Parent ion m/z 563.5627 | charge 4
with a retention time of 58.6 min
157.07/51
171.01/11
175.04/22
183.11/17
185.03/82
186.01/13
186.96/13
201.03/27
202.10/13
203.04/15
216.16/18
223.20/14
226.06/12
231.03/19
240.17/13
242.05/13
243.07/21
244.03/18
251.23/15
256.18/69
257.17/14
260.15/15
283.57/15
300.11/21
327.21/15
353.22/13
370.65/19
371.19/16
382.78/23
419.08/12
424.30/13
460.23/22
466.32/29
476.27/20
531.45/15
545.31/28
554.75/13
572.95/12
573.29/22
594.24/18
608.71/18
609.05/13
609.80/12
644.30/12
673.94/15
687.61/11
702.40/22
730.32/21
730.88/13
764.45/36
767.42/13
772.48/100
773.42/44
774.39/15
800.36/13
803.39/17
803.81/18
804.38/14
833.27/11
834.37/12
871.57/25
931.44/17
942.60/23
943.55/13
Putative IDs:
  SKHLQEQLNELKTEIEALK (prob. 99%)
Modifications: none | Calculated monoisotopic mass: 2250.2220 Da | Mass error: -0.1 ppm | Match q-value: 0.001 | From protein: Merlin (NF2, P35240) | Position in protein: 532-550 | Protein's organism: Homo sapiens
Labelled peaks:
764.45 y13 2+
466.32 b4
702.40 y6
573.29 y5
460.23 y4
216.16 b2
594.24 b5
931.44 y8
803.39 y7
260.15 y2
353.22 b3
644.30 y11 2+
834.37 b7-NH3

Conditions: The sample analysed here came from Homo sapiens. Experimental condition: strain: U2OS; material: cell lysate immunoprecipitate; treatment: neocarzinostatin; time: 2 h; antibody: control IgG; extract: immunoprecipitation, on-bead digestion. Enzyme: trypsin. Precursors were fragmented using HCD; instrument: Orbitrap Fusion Lumos. The fragment scans are low resolution (about ±0.5 m/z).